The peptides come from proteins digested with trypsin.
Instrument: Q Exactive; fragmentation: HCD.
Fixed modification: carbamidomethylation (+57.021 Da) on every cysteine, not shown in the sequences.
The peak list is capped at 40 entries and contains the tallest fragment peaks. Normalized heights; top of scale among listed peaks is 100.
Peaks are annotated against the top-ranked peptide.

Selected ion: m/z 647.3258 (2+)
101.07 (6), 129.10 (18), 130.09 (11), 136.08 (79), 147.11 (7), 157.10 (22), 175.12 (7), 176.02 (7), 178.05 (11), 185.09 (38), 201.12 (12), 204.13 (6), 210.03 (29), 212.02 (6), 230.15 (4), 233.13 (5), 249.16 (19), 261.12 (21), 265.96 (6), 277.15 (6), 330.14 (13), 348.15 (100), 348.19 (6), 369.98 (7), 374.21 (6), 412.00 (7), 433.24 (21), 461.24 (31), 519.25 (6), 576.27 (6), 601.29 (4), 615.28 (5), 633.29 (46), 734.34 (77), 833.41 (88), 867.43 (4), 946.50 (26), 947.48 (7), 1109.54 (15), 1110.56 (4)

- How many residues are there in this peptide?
  14 residues.

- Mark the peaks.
  y_1 +K 147.11, y_6 519.25, y_7 +G 576.27, y_8 +G 633.29, y_9 +T 734.34, y_10 +V 833.41, y_11 +I 946.50, y_12 +Y 1109.54, b_2 +SP 185.09, b_3 +Y 348.15, b_4 +I 461.24, y_1-H2O 129.10, y_1-NH3 130.09, y_8-H2O 615.28, b_3-H2O 330.14, a_2 157.10, a_4 433.24, internal VT 201.12, internal PY-CO 233.13, internal YI-CO 249.16, internal PY 261.12, internal YI 277.15, internal PYI 374.21, Imm-Y 136.08

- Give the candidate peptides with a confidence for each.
  SPYIVTGGGGGNSK (99%)

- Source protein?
  WD-40 repeat-containing protein (DDB_G0286167, Q54M76, Dictyostelium discoideum), residues 76 to 89.

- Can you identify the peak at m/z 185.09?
  The peak at m/z 185.09 belongs to b_2, i.e. the first 2 residues (SP), charge 1+.

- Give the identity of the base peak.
  The annotation at m/z 348.15 is b_3, which stands for the first 3 residues (SPY), charge 1+.

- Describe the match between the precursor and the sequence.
  Calculated m/z 647.3253 implies an error of +0.7 ppm.